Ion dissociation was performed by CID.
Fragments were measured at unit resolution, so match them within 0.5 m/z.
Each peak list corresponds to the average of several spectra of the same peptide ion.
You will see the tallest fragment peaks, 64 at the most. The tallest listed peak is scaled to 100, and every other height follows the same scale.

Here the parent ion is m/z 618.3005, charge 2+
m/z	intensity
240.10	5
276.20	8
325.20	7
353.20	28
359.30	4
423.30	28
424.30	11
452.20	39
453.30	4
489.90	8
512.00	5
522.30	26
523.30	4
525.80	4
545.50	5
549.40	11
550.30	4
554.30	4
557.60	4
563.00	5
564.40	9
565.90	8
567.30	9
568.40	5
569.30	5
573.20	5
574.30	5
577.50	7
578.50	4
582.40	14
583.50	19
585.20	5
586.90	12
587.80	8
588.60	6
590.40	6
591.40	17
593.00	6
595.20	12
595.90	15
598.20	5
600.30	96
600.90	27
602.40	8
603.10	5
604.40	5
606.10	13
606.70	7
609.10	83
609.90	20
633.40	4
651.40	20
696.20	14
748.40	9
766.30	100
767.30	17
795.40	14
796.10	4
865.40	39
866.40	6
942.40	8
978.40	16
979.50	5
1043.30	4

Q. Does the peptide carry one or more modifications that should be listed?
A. Yes (oxidation on M8).

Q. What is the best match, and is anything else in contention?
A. EQIVDEVM(ox)TR
Confidence: 0.99
Could also be: none

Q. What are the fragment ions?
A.
* 240.10 = b(2)-H2O
* 276.20 = y(2)
* 353.20 = b(3)-H2O
* 423.30 = y(3)
* 424.30 = y(3) isotope
* 452.20 = b(4)-H2O
* 489.90 = y(8)(2+)
* 522.30 = y(4)
* 523.30 = y(4) isotope
* 567.30 = b(5)-H2O
* 585.20 = b(5)
* 609.10 = parent-H2O(2+)
* 633.40 = y(5)-H2O
* 651.40 = y(5)
* 696.20 = b(6)-H2O
* 748.40 = y(6)-H2O
* 766.30 = y(6)
* 767.30 = y(6) isotope
* 795.40 = b(7)-H2O
* 865.40 = y(7)
* 866.40 = y(7) isotope
* 942.40 = b(8)-H2O
* 978.40 = y(8)
* 979.50 = y(8) isotope

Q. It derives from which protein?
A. Flavohemoprotein (SPAC869.02c, Q9URY5), residues 365 to 374.